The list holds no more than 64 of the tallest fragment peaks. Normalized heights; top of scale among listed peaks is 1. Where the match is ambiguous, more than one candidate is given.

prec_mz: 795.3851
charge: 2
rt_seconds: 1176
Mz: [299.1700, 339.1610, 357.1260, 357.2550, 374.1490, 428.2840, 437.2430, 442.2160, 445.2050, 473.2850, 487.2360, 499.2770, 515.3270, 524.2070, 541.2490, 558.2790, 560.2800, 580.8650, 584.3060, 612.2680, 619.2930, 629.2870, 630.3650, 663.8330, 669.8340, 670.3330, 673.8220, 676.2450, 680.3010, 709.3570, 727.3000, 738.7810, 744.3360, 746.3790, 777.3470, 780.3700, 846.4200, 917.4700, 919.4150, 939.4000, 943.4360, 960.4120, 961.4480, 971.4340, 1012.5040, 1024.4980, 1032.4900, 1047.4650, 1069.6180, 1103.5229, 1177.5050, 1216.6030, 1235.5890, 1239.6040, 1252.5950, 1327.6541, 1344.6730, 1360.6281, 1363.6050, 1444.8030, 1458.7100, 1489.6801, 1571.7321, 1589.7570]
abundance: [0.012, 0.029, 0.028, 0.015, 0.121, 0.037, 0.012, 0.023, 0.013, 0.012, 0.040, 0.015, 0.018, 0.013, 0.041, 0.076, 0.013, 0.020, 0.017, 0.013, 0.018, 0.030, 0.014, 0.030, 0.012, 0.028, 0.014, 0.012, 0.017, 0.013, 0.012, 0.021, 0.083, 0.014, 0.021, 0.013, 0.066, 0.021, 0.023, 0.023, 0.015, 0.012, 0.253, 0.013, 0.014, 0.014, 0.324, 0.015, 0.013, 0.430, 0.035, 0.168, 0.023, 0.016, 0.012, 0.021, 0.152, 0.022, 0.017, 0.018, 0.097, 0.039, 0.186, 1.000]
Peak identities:
357.1260 → b3-NH3
357.2550 → y3
374.1490 → b3
428.2840 → y4
487.2360 → b4
515.3270 → y5
541.2490 → b5-NH3
558.2790 → b5
663.8330 → y13-H2O(2+)
727.3000 → b7-NH3
744.3360 → b7
846.4200 → y8
943.4360 → y9-H2O
960.4120 → b9
961.4480 → y9
1032.4900 → y10
1103.5229 → y11
1216.6030 → y12
1327.6541 → y13-NH3
1344.6730 → y13
1458.7100 → y14
1589.7570 → p
Rank 1: MNQLAADTDDSAPLK (confident, 99%)
Chemical formula: C65H108N18O26S
Matched intensity: 77%
Bond coverage: 11 of 14
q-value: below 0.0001
Residues whose order the peaks leave open: T8-D9, P13-K15

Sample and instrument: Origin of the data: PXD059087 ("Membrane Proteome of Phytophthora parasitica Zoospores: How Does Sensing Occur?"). The sample derives from Phytophthora nicotianae. Experimental condition: material: zoospore flagella membrane fraction; time: zoospore stage; medium: V8 liquid medium, then 2% water agar for 7 days, zoospores released in water; extract: membrane-enriched (Mem-PER), SDS-PAGE gel band in-gel tryptic digest. Proteolysis was carried out with trypsin. These spectra were measured on timsTOF Pro.